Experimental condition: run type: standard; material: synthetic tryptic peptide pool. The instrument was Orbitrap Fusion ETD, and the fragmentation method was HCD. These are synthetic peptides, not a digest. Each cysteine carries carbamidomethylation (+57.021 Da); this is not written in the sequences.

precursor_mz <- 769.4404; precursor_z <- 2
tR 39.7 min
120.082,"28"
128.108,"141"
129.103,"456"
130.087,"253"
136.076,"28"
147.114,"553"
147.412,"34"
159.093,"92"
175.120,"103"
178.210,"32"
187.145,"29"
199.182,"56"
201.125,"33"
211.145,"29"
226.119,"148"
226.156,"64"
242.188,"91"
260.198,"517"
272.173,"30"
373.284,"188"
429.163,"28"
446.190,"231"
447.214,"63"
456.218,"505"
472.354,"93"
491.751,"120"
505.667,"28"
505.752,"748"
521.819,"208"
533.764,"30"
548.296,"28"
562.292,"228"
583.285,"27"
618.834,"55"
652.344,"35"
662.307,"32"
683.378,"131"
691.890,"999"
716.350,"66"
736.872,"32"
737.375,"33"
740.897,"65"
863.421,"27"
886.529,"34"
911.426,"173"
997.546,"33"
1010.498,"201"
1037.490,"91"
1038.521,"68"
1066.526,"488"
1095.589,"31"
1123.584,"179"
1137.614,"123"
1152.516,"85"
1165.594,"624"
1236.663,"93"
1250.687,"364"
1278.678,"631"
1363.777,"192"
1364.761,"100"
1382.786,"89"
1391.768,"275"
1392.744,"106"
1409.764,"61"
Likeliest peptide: [Acetyl]-IPQDRPTSEVLLK
Confidence: 0.90
PTMs: acetylation on the N-terminus | Molecular formula: C68H116N18O22 | Monoisotopic mass: 1536.8512 Da | Error: +9.8 ppm | Bond coverage: 7 of 12 | Order not fixed by the main ion series: P2-D4, P6-E9
Ion assignments: 147.114 is y1; 260.198 is y2; 373.284 is y3; 472.354 is y4; 886.529 is y8; 521.819 is y9^2; 1382.786 is y12; 691.890 is y12^2; 652.344 is b5; 1066.526 is b9; 533.764 is b9^2; 1165.594 is b10; 1278.678 is b11; 1391.768 is b12; 129.103 is y1-H2O; 130.087 is y1-NH3; 242.188 is y2-H2O; 1364.761 is y12-H2O; 683.378 is y12-NH3^2; 128.108 is a1; 1038.521 is a9; 1250.687 is a11; 1363.777 is a12; 226.119 is internal PQ